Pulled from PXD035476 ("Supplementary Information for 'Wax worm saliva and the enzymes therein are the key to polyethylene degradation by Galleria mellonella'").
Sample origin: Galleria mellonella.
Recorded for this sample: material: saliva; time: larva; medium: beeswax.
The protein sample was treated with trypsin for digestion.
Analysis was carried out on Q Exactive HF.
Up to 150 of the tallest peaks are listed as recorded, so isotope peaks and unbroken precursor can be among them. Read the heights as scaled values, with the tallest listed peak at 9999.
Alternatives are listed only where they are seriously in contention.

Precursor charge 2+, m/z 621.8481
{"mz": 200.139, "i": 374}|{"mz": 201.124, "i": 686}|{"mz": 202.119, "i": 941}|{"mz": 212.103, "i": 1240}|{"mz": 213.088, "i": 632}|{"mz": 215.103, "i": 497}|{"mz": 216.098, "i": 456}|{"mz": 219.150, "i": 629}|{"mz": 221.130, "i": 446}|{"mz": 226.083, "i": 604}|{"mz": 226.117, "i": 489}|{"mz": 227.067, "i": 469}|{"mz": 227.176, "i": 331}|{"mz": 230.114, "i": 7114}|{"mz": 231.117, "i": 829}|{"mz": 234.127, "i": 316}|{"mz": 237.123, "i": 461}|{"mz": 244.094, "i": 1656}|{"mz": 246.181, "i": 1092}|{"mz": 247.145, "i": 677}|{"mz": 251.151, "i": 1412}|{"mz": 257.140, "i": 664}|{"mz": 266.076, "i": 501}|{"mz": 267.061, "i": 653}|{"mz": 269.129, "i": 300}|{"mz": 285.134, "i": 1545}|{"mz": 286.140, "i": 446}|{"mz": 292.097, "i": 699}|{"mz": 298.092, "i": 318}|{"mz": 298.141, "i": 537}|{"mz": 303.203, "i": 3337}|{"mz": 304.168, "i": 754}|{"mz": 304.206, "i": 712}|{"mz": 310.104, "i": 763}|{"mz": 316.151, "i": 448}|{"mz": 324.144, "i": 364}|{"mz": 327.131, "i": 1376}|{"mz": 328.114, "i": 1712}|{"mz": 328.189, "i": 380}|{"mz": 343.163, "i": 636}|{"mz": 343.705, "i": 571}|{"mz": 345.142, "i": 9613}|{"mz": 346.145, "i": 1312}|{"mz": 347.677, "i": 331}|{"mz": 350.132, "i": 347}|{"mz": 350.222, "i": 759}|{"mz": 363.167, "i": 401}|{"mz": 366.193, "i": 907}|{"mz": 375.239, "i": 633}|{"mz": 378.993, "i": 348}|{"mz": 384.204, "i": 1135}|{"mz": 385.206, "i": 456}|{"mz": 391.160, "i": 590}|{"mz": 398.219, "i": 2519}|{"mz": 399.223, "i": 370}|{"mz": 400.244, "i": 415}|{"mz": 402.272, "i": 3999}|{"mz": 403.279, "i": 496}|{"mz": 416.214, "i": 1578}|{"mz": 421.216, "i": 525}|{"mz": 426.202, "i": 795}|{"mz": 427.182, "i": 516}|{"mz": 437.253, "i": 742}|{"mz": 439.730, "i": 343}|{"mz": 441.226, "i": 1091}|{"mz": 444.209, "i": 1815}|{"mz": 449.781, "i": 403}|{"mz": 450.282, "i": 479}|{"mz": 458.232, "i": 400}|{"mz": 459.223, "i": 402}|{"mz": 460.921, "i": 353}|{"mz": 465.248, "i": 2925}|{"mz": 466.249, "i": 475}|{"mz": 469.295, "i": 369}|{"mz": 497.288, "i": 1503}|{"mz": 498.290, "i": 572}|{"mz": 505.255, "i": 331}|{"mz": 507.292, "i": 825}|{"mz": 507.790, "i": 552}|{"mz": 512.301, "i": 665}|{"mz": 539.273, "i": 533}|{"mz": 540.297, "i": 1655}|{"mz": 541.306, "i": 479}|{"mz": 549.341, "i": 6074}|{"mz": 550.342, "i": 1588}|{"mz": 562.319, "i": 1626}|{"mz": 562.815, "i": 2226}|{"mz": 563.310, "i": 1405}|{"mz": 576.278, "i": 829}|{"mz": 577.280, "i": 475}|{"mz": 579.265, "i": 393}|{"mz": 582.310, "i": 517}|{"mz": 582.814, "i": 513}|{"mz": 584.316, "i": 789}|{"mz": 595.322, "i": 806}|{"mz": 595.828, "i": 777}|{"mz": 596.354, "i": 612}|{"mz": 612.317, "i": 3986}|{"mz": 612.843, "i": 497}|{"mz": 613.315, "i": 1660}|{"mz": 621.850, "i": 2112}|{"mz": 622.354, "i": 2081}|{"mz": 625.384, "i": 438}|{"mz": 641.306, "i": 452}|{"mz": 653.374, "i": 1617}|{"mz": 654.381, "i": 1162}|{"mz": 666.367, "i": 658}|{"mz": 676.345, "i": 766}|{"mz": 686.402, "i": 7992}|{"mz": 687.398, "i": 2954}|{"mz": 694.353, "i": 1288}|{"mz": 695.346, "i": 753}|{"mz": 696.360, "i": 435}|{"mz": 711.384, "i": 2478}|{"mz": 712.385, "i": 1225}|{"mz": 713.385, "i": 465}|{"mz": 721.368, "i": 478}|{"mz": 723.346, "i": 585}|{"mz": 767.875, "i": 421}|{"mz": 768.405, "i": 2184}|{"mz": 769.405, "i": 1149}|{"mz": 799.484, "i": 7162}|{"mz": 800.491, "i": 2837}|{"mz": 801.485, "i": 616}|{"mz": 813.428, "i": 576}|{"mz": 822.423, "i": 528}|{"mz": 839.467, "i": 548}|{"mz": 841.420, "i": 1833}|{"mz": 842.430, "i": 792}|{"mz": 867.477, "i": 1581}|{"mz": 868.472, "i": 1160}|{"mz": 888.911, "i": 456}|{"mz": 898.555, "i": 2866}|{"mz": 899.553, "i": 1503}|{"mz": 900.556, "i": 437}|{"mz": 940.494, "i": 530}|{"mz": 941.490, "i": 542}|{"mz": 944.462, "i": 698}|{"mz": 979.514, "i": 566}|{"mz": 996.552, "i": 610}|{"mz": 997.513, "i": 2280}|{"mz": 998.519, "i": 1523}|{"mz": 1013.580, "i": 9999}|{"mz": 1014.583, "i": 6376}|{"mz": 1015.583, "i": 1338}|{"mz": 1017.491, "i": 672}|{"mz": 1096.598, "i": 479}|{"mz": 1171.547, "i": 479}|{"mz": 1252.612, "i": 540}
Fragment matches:
- 246.181: y2 +VK
- 303.203: y3 +G
- 402.272: y4 +V
- 549.341: y5 +F
- 686.402: y6 +H
- 343.705: y6++
- 799.484: y7 +L
- 400.244: y7++
- 898.555: y8 +V
- 449.781: y8++
- 1013.580: y9 +D
- 507.292: y9++
- 230.114: b2 +TQ
- 345.142: b3 +D
- 444.209: b4 +V
- 694.353: b6 +LH
- 347.677: b6++
- 841.420: b7 +F
- 421.216: b7++
- 940.494: b8 +V
- 997.513: b9 +G
- 996.552: y9-NH3
- 562.319: y10-H2O++
- 562.815: y10-NH3++
- 212.103: b2-H2O
- 213.088: b2-NH3
- 327.131: b3-H2O
- 328.114: b3-NH3
- 426.202: b4-H2O
- 427.182: b4-NH3
- 676.345: b6-H2O
- 202.119: a2
- 416.214: a4
- 813.428: a7
- 612.843: precursor-H2O++
- 621.850: precursor++
- 215.103: int(DV)
- 216.098: int(QD-CO)
- 219.150: int(FV-CO)
- 244.094: int(QD)
- 247.145: int(FV)
- 251.151: int(LH)
- 257.140: int(HF-CO)
- 285.134: int(HF)
- 304.168: int(FVG)
- 328.189: int(DVL)
- 343.163: int(QDV)
- 350.222: int(VLH)
- 384.204: int(HFV)
- 398.219: int(LHF)
- 441.226: int(HFVG)
- 465.248: int(DVLH)
- 497.288: int(VLHF)
- 231.117: b2 M+1
- 286.140: int(HF) M+1
- 304.206: y3 M+1
- 346.145: b3 M+1
- 385.206: int(HFV) M+1
- 399.223: int(LHF) M+1
- 403.279: y4 M+1
- 466.249: int(DVLH) M+1
- 498.290: int(VLHF) M+1
- 507.790: y9++ M+1
- 550.342: y5 M+1
- 622.354: precursor++ M+1
- 687.398: y6 M+1
- 800.491: y7 M+1
- 842.430: b7 M+1
- 899.553: y8 M+1
- 900.556: y8 M+2
- 941.490: b8 M+1
- 998.519: b9 M+1
- 1014.583: y9 M+1
- 1015.583: y9 M+2
Proposed sequence: TQDVLHFVGVK (very high, 99%)
Mods: none
Chemical formula: C57H91N15O16
Error: +3.9 ppm
Share of listed intensity explained: 71%
Backbone bonds with an ion: 8 of 10
From protein: Arylphorin-like (LOC113516215, A0ABM3N0F0)
Location: 450-460
Species: Galleria mellonella
Observed mass: 1241.682 Da
Residues whose order the peaks leave open: T1-Q2, V10-K11